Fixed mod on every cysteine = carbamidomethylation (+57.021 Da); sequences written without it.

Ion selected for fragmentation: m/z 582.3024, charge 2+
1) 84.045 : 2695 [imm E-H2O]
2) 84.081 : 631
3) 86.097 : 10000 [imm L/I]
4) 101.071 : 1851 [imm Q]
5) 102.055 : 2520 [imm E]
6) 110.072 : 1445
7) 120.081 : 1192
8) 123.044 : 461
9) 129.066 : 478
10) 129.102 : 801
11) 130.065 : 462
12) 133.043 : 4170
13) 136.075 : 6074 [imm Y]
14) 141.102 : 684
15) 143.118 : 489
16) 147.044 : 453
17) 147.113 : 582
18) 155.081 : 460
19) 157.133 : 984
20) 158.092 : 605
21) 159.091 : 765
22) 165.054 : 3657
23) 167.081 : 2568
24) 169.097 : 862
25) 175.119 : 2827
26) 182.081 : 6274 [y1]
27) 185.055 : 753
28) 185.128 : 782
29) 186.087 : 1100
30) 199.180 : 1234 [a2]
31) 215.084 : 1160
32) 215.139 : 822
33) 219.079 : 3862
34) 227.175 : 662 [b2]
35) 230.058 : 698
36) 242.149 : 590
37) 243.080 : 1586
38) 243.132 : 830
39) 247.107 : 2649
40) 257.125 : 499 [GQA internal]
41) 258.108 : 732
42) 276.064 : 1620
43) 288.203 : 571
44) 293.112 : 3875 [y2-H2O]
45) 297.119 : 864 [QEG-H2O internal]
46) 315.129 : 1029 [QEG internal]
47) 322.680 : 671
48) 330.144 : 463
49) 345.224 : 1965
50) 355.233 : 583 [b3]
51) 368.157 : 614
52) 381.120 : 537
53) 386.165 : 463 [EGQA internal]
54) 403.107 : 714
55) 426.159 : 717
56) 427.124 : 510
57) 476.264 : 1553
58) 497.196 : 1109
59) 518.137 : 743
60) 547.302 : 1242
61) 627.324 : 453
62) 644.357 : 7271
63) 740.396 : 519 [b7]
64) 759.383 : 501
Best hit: LLQEGQALEY - low, 55%

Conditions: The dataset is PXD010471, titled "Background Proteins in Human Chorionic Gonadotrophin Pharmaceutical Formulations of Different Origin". The biological source of the sample is Homo sapiens. The digestion used trypsin. Instrument: Q Exactive, HCD.